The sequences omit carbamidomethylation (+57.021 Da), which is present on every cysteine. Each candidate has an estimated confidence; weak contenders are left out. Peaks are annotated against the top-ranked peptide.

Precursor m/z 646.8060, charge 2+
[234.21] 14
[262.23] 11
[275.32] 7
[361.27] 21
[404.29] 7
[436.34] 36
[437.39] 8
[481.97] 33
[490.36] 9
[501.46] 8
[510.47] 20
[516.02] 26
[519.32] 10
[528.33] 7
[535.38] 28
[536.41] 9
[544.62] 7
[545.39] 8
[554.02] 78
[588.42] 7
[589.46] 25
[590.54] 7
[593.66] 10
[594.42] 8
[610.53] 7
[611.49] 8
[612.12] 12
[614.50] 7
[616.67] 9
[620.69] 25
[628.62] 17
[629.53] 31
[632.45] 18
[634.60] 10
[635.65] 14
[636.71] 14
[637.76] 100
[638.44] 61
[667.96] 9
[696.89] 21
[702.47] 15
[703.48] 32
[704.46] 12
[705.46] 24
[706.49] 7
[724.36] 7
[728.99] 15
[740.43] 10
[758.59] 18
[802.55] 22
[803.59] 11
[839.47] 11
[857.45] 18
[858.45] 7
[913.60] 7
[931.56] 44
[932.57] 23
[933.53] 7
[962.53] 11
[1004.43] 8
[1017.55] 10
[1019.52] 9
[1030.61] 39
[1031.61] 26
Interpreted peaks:
ion	m/z
y3 +FNR	436.34
y4 +V	535.38
y6 +GL	705.46
y8 +PC	962.53
y8²⁺	481.97
y9 +G	1019.52
y9²⁺	510.47
y10²⁺ +S	554.02
b6	588.42
b9 +GLV	857.45
b10 +F	1004.43
b8-H2O	740.43
b9-H2O	839.47
precursor-H2O²⁺	637.76
y3 13C	437.39
y4 13C	536.41
y6 13C	706.49
b9 13C	858.45
Top candidate: GESGPCGLVFNR
Est. probability: 99%
Mods: only the fixed ones | Calculated monoisotopic mass: 1291.5979 Da | Share of listed intensity explained: 37% | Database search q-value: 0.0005 | Stretches of unproven order: G1-E2, P5-C6, G7-L8, N11-R12

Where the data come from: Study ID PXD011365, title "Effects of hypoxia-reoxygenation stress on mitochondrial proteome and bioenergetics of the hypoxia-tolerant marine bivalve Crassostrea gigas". organism=Magallana gigas. Protein digestion was performed with trypsin. Expect fragment mass errors of up to 0.5 m/z.